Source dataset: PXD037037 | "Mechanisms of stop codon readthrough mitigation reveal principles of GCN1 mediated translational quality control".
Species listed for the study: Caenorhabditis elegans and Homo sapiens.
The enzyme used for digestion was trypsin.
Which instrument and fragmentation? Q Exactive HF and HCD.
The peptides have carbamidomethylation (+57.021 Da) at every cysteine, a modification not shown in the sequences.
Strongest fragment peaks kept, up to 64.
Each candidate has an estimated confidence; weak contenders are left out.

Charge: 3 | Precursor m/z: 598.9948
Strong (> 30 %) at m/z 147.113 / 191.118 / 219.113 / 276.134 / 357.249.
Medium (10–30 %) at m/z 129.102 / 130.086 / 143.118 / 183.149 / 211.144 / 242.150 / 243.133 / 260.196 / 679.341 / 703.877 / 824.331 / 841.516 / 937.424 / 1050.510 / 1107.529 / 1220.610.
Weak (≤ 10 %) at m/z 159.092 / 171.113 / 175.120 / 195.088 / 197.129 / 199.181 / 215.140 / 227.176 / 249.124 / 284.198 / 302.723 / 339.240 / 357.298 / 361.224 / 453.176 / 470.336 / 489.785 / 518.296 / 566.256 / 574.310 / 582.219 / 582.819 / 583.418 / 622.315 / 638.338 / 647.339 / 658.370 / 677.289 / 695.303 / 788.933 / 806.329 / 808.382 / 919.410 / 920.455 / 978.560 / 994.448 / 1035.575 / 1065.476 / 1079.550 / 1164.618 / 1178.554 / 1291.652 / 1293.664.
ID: FAGLLEEGHEELLPIK 0.99
Chemical formula: C83H131N19O25
Mass error: +3.5 ppm
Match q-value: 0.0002
Protein's organism: Caenorhabditis elegans
Observed mass: 1793.963 Da
Residues whose order the peaks leave open: F1-A2, H9-E11
Fragment matches: 129.102 [y1-H2O+], 130.086 [y1-NH3+], 143.118 [int GL-CO], 147.113 [y1+], 171.113 [int GL], 183.149 [int LP-CO], 191.118 [a2+], 195.088 [int GH], 199.181 [int LL-CO], 211.144 [int LP], 215.140 [int LE-CO], 219.113 [b2+], 227.176 [int LL], 242.150 [int AGL], 243.133 [int LE], 260.196 [y2+], 276.134 [b3+], 284.198 [int GLL], 339.240 [y3-H2O+], 357.249 [y3+], 453.176 [int EEGH], 470.336 [y4+], 489.785 [y8++], 518.296 [y9++], 574.310 [y10-NH3++], 582.819 [y10++], 583.418 [y5+], 638.338 [y11-H2O++], 647.339 [y11++], 703.877 [y12++], 788.933 [y14++], 978.560 [y8+], 1035.575 [y9+], 1164.618 [y10+], 1293.664 [y11+]